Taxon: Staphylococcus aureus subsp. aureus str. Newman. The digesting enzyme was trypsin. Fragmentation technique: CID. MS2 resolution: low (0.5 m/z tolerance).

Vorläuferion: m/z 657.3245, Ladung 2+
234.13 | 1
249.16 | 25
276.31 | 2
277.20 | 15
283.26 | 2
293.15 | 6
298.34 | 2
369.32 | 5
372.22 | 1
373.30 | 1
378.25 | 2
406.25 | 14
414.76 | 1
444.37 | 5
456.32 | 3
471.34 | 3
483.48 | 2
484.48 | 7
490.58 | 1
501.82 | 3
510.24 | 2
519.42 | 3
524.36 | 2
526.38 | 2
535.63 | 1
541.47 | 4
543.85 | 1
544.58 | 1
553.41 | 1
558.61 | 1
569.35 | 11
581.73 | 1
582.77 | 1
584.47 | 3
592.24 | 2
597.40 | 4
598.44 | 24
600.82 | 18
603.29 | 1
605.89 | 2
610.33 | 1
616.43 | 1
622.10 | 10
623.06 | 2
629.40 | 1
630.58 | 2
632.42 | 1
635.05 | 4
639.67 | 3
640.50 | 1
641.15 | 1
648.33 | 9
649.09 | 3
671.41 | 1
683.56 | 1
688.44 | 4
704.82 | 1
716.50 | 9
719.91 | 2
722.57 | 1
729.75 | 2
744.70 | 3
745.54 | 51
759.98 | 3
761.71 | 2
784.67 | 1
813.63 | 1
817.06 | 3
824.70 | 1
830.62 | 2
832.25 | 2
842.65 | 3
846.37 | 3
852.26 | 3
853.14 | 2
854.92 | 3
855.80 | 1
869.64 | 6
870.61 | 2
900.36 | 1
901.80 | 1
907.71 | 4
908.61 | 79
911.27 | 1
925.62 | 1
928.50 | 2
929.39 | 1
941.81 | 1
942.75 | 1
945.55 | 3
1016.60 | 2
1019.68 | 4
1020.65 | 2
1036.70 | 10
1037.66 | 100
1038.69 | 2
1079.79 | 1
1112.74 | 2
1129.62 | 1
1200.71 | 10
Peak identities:
298.34 → y2 +LR(+10)
369.32 → y3 +A
484.48 → y4 +D
598.44 → y5 +N
745.54 → y6 +F
908.61 → y7 +Y
1037.66 → y8 +E
519.42 → y8²⁺
1200.71 → y9 +Y
600.82 → y9²⁺
277.20 → b2 +IY
406.25 → b3 +E
569.35 → b4 +Y
716.50 → b5 +F
945.55 → b7 +ND
1019.68 → y8-H2O
1112.74 → b9-NH3
249.16 → a2
541.47 → a4
688.44 → a5
648.33 → p-H2O²⁺
1038.69 → y8 isotope
Call: IYEYFNDALR(+10) (99%)
Elemental formula: C55[13C]6H86N10[15N]4O18
Monoisotopic mass: 1312.6327 Da
Error: +1.3 ppm
Matched intensity: 70%
Backbone bonds with an ion: 8 of 9
Protein: D-aminoacyl-tRNA deacylase (dtd, A6QHH5)
Position in protein: 104-113
Species: Staphylococcus aureus
Residues the ladder does not order: L9-R10